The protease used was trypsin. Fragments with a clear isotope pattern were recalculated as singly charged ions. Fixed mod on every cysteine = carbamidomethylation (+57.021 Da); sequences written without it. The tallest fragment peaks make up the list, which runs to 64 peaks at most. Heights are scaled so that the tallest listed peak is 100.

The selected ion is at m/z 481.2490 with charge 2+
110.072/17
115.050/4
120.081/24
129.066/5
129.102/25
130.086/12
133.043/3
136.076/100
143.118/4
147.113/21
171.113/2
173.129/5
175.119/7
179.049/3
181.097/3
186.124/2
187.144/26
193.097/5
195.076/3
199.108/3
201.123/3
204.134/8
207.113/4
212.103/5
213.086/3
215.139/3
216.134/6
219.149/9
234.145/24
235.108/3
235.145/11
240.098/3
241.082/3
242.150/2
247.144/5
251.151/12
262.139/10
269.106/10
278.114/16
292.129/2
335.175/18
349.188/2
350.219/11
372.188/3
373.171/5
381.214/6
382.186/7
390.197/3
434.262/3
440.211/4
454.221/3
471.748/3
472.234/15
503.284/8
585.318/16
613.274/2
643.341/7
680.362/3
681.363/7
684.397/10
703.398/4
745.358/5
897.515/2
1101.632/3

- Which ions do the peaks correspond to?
  110.07 -> H immonium | 115.05 -> b2 | 129.10 -> y1-H2O | 130.09 -> y1-NH3 | 136.08 -> Y immonium | 147.11 -> y1 | 186.12 -> y2-H2O | 204.13 -> y2 | 251.15 -> internal LH | 269.11 -> internal HM | 278.11 -> b3 | 335.18 -> y3 | 350.22 -> internal VLH | 454.22 -> y4-H2O | 472.23 -> y4 | 585.32 -> y5

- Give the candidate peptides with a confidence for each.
  GGYVLHMGK [confident]

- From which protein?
  Alanine--tRNA ligase (SFRICE_040115, A0A2H1WK48, Spodoptera frugiperda), residues 627 to 635 (other genes whose proteins hold it: 1).

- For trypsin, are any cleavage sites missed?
  Count: 0.

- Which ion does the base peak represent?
  For m/z 136.076, the assignment is Y immonium: the immonium ion of tyrosine.